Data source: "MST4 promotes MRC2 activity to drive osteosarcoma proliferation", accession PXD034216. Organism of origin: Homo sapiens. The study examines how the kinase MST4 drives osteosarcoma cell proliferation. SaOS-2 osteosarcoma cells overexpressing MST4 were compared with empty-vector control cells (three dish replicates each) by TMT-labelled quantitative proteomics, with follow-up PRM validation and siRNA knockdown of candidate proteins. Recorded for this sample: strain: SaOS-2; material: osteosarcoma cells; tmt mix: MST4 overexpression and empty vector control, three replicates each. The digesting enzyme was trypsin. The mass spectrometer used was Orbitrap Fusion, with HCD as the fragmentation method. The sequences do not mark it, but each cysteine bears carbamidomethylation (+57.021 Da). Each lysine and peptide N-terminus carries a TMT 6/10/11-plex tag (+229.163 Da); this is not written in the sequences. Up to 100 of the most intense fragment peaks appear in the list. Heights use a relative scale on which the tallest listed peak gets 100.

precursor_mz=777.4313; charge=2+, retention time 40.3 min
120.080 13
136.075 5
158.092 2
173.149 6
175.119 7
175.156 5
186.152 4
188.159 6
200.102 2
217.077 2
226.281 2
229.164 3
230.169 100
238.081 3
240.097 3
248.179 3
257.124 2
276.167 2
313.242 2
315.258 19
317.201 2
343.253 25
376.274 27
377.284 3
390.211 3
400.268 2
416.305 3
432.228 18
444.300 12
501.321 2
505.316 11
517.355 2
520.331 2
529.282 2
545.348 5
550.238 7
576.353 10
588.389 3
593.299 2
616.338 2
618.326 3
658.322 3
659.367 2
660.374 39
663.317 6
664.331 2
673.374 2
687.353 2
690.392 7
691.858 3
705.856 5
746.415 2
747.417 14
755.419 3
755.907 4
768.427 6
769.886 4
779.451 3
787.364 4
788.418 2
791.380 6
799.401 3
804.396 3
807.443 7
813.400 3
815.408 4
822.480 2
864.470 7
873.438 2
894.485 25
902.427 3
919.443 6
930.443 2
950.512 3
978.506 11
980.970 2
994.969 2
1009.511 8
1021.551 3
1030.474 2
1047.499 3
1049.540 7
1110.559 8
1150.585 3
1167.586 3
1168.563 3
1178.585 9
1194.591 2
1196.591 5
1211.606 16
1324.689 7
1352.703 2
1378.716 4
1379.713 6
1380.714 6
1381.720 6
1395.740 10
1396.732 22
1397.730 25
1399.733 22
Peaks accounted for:
m/z 230.17: cleaved tag
m/z 660.37: b4
m/z 376.27: y1
m/z 343.25: b1
m/z 894.49: y6
m/z 315.26: a1
m/z 1211.61: y9
m/z 747.42: y5
m/z 120.08: imm(F)
m/z 444.30: b2
m/z 978.51: b7
m/z 505.32: y2
m/z 576.35: y3
m/z 1178.59: b9
m/z 1009.51: y7
m/z 1110.56: y8
m/z 864.47: b6
m/z 1049.54: b8
m/z 690.39: y4
m/z 807.44: b5
m/z 768.43: parent-H2O++
m/z 545.35: b3
m/z 950.51: a7
m/z 779.45: a5
m/z 1150.59: a9
m/z 416.31: a2
m/z 1021.55: a8
m/z 517.36: a3
m/z 673.37: y4-NH3
Proposed sequence: LTTDFGNAEK, 99%
Mods: only the fixed ones
Bonds covered: 9 of 9
Source protein: Transferrin receptor protein 1 (TFRC, P02786)
Taxon: Homo sapiens
Neutral mass: 1552.848 Da